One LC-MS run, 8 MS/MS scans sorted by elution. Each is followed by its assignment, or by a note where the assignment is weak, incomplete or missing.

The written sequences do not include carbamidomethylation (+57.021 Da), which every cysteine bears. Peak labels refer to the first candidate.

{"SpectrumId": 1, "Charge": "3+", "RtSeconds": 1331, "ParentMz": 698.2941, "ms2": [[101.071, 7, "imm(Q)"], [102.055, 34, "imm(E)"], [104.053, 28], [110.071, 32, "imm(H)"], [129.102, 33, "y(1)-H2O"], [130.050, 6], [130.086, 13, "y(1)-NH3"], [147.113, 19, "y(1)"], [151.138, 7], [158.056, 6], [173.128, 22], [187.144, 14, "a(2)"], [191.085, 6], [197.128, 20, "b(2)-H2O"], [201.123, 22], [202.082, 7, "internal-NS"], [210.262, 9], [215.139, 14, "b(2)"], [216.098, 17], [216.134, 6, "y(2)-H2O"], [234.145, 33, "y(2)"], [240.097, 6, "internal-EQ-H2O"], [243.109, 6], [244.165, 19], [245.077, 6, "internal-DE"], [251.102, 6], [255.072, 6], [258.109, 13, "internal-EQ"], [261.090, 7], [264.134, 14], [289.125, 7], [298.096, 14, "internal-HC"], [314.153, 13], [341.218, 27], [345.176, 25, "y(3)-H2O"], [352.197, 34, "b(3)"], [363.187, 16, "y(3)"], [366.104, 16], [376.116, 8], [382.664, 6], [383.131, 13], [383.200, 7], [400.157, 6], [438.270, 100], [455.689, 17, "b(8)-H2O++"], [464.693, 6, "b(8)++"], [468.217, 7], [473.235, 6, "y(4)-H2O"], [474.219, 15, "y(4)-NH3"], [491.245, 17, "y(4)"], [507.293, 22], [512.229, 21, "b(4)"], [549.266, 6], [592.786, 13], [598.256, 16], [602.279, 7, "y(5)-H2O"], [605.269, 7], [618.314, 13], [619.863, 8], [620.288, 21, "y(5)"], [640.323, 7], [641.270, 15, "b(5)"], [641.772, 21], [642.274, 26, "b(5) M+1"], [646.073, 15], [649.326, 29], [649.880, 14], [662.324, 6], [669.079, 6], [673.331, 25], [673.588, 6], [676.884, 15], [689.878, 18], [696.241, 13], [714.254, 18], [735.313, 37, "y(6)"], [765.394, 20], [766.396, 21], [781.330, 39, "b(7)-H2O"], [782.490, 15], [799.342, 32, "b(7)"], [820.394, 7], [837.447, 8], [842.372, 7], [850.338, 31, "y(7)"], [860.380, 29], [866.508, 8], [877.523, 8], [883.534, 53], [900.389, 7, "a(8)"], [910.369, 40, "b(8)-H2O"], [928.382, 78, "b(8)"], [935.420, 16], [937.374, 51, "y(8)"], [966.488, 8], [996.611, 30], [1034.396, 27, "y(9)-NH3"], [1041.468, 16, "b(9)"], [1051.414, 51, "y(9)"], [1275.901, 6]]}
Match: TLHCEGTEINSDDEQESK selected as M+1
Match confidence: 85%
Alternative assignments: -
Theoretical neutral mass: 2090.8699 Da

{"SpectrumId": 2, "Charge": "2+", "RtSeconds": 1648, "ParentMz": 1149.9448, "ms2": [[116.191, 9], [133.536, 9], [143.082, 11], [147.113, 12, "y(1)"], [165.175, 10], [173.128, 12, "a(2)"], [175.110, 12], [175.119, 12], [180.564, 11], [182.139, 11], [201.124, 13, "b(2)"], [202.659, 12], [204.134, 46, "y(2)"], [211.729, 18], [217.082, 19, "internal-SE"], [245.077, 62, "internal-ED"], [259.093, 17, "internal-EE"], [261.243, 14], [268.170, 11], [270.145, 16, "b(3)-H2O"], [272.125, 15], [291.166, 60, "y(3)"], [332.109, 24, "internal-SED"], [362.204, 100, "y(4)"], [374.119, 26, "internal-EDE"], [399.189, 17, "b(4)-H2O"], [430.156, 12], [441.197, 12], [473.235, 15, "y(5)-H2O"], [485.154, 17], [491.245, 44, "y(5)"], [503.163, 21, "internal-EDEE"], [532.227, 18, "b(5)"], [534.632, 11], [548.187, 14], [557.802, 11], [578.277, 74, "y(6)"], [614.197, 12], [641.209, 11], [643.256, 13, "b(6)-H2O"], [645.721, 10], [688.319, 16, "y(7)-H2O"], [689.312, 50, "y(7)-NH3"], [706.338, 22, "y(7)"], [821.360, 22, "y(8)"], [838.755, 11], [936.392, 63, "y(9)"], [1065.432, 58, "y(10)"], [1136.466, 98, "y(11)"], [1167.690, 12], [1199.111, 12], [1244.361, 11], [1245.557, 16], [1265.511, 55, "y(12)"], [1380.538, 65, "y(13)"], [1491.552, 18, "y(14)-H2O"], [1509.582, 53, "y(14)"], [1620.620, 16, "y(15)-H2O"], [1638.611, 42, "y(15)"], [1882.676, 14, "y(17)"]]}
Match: LSSEDEEEDEAEDDQSEASGK
Match confidence: 99%
Alternative assignments: -
Theoretical neutral mass: 2297.8779 Da

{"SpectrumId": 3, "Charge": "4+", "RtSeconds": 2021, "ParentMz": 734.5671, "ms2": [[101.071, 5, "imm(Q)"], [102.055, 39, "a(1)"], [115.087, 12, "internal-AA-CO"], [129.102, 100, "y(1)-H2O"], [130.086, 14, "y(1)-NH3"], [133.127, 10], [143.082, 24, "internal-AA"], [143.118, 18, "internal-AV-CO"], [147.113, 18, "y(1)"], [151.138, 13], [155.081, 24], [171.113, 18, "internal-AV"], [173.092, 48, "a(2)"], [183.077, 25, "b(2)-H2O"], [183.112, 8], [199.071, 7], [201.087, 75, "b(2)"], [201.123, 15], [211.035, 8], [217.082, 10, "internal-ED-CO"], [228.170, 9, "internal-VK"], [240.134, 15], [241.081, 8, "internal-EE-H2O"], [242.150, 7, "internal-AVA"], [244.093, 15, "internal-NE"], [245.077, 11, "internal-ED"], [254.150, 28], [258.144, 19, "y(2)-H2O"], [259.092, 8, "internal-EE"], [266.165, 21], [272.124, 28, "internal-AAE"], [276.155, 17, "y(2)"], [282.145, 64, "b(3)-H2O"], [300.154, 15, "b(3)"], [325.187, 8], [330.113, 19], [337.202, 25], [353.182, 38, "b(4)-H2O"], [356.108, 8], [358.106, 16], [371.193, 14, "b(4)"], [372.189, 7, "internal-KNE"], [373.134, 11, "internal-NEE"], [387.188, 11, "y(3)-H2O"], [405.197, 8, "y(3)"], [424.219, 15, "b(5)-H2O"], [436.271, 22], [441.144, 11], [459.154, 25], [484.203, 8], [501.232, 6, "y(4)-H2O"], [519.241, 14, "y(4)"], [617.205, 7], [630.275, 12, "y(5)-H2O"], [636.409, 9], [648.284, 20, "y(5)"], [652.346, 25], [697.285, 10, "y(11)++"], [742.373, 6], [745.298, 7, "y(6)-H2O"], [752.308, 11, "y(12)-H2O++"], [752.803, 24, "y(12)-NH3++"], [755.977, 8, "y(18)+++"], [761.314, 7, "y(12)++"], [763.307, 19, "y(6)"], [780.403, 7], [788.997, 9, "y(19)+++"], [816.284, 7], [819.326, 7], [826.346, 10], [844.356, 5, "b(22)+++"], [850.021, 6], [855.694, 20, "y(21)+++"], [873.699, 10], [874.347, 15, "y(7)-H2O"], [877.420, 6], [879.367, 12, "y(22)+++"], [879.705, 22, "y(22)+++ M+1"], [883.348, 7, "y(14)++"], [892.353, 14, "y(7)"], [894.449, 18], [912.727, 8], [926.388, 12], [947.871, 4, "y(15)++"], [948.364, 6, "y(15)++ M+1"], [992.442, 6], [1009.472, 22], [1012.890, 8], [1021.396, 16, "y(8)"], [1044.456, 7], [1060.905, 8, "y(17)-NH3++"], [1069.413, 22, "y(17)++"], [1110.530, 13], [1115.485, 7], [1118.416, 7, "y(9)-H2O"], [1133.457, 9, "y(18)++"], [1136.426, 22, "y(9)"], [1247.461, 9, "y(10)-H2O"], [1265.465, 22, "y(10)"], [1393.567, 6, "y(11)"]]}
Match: EAVAAEVKNEEEDQKEDEEDQ[Deamidated]NEEK
Match confidence: 95%
Alternative assignments: -
Theoretical neutral mass: 2934.2374 Da

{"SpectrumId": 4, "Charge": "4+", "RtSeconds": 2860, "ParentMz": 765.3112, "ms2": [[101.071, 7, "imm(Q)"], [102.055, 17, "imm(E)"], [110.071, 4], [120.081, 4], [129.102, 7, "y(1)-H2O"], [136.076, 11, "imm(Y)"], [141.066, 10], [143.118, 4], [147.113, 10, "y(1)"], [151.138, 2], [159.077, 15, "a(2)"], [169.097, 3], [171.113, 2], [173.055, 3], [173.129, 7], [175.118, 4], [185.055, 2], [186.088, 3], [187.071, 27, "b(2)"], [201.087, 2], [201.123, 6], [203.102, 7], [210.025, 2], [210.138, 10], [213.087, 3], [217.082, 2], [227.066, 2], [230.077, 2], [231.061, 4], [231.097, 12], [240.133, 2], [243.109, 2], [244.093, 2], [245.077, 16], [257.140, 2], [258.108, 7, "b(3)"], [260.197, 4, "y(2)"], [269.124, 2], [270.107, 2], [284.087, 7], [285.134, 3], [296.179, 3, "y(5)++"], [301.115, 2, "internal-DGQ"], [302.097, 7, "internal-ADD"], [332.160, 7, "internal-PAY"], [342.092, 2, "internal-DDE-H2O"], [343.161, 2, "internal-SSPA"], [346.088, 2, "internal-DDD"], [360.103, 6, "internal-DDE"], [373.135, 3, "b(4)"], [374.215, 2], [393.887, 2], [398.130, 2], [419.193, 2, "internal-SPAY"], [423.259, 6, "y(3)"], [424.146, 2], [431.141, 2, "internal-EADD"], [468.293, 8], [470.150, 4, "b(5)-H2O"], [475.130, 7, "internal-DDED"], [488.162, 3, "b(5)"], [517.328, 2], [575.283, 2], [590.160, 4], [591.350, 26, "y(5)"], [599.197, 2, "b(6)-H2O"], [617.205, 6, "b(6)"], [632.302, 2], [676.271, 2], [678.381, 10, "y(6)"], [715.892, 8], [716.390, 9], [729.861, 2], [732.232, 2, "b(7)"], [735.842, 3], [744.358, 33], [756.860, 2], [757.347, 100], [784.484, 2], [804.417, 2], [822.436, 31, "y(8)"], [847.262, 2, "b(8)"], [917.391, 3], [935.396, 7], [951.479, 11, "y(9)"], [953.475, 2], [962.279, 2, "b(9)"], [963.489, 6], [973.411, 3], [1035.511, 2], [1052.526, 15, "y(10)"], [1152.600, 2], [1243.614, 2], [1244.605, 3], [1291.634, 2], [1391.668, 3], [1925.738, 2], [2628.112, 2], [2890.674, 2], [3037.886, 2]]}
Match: GEADDEDDDEDGQDNQGTVTEGSSPAYLK selected as M+1
Match confidence: 85%
Alternative assignments: -
Theoretical neutral mass: 3056.2127 Da

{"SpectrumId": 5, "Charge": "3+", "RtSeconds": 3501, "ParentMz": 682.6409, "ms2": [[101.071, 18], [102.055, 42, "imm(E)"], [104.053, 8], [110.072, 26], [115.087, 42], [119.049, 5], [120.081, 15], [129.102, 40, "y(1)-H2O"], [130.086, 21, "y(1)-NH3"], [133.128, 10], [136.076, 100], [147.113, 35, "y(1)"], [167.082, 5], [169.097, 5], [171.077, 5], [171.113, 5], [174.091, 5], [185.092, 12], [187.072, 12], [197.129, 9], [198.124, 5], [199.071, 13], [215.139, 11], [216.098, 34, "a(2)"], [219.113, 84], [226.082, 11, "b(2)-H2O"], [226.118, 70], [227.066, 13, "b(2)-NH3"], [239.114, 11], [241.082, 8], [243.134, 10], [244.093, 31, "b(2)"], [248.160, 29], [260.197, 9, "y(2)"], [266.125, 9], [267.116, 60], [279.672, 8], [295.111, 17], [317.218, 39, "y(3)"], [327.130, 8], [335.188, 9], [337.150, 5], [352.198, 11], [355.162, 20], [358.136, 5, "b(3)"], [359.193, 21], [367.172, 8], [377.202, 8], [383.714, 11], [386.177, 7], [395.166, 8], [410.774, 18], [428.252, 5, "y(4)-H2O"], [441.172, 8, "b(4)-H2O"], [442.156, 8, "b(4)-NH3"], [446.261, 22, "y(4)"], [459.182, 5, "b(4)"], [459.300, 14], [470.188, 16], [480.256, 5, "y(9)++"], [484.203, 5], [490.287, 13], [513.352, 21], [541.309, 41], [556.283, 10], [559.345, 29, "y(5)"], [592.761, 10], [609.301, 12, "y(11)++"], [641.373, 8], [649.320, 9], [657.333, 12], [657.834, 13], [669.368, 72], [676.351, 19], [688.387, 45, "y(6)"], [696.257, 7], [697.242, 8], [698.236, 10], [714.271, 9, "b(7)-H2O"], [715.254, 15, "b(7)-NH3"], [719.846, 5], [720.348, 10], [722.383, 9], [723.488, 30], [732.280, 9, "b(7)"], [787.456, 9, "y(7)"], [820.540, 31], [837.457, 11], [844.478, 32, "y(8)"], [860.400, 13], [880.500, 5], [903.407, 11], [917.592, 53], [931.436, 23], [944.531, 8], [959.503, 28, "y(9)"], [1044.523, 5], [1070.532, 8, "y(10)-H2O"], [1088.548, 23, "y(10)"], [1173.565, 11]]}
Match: NENTEGSPQ[Deamidated]EDGVELEGLK
Match confidence: 75%
Alternative assignments: NENTEGSPQEDGVELEGLK selected as M+1, probability 25%
A deamidated peptide is hard to tell from a heavier isotope of the unmodified one.

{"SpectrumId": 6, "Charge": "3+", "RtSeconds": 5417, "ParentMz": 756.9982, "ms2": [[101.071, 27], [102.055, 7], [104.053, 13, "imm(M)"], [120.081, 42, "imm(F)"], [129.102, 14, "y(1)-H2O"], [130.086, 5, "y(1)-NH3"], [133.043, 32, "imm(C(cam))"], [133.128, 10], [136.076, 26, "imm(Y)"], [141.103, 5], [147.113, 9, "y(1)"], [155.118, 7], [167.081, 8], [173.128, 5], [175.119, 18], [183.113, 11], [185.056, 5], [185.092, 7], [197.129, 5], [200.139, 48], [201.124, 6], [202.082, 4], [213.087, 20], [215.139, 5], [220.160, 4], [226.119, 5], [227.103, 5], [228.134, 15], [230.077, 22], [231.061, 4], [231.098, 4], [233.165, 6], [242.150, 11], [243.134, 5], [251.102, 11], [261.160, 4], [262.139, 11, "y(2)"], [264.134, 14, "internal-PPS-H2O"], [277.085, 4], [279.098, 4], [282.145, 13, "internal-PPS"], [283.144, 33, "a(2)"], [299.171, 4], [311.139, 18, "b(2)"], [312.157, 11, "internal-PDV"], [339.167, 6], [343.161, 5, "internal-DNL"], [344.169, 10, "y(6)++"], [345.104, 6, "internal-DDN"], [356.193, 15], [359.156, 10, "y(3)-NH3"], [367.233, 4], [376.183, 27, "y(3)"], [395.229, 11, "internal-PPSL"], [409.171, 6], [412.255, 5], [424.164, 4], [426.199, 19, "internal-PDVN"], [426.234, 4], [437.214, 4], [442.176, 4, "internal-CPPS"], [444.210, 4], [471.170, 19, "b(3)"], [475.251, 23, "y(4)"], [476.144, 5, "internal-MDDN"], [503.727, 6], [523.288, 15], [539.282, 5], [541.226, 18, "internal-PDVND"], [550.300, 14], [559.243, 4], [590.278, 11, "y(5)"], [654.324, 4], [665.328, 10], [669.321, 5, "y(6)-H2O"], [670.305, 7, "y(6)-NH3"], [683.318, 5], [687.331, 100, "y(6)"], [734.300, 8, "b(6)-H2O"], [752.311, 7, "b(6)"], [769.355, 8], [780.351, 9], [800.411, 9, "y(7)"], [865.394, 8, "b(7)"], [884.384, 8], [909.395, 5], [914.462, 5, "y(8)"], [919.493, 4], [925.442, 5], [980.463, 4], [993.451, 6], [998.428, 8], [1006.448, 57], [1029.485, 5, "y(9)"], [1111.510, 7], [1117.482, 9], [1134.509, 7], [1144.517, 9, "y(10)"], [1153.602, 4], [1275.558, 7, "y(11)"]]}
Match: FYCPPSLQ[Deamidated]MDDNLPDVNDK
Match confidence: 55%
Alternative assignments: FYCPPSLQMDDNLPDVNDK selected as M+1, probability 40%
A deamidated peptide is hard to tell from a heavier isotope of the unmodified one.

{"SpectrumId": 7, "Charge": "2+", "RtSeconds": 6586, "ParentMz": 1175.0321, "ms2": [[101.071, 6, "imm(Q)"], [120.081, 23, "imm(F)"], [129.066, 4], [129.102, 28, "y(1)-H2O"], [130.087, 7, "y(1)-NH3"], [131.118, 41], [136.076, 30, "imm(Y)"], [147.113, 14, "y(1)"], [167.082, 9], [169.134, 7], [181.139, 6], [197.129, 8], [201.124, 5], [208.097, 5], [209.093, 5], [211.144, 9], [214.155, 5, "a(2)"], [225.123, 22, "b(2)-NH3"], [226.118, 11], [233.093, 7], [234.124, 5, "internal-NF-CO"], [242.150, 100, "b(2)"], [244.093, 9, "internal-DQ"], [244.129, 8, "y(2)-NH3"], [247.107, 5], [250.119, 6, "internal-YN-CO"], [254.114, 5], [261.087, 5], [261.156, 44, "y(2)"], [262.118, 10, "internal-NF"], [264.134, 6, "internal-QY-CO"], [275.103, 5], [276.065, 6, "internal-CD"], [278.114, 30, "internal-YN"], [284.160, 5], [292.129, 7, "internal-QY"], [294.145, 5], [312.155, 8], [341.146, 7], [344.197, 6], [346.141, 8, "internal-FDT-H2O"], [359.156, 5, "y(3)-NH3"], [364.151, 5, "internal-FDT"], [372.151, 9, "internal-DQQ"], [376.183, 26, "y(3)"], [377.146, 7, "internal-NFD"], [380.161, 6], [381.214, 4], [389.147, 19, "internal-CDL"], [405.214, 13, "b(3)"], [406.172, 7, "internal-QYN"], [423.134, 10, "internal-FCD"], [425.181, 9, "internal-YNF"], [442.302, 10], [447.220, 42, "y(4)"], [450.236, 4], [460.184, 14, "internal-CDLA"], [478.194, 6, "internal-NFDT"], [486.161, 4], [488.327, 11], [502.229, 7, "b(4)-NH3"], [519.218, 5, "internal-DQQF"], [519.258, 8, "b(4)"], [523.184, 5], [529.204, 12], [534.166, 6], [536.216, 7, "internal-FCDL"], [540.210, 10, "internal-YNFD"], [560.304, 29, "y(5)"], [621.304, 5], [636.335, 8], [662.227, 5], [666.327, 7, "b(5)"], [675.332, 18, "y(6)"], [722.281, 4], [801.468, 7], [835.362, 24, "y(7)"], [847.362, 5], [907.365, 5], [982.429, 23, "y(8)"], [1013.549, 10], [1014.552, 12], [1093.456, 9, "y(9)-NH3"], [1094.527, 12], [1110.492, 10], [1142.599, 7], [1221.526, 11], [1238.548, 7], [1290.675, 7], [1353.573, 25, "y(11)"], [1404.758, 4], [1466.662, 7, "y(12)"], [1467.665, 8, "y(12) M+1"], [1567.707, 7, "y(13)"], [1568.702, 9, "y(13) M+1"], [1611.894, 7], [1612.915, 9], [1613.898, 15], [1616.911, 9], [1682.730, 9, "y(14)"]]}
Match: LQYNFDTIDQQFCDLADNK selected as M+1
Match confidence: 90%
Alternative assignments: -
Theoretical neutral mass: 2347.0427 Da

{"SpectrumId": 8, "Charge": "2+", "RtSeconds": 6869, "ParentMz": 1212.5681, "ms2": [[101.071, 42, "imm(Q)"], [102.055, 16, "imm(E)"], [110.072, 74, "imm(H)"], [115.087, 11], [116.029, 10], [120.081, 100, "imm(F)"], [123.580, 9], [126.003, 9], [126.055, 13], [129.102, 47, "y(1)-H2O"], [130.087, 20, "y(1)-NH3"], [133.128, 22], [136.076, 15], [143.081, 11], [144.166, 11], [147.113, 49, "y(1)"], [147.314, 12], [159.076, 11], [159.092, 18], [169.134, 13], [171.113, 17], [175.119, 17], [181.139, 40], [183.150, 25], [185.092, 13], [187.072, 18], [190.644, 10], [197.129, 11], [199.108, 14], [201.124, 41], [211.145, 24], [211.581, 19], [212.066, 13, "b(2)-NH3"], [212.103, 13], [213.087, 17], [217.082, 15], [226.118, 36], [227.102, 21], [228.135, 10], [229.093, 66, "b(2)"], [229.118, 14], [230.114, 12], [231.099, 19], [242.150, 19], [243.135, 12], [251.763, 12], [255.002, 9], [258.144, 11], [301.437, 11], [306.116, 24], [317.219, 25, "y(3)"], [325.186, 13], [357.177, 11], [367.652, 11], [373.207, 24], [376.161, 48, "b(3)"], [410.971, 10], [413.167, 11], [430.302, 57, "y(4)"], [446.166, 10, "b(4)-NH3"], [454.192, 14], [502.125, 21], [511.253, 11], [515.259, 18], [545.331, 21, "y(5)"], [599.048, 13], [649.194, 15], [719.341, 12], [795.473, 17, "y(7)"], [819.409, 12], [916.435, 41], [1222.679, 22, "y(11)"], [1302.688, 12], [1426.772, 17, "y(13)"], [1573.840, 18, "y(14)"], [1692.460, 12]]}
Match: NNFSDTGN[Deamidated]FGFGIQEHIDLGIK
Match confidence: 75%
Alternative assignments: NNFSDTGNFGFGIQEHIDLGIK selected as M+1, probability 15%
A deamidated peptide is hard to tell from a heavier isotope of the unmodified one.

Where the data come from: The sample material stems from Homo sapiens. Conditions of this sample: material: T lymphocyte nuclei; extract: TiO2 phosphopeptide enrichment; silac mix: resting vs IL-2 stimulated 5 min. Digestion of the proteins employed trypsin. Which fragmentation method? HCD.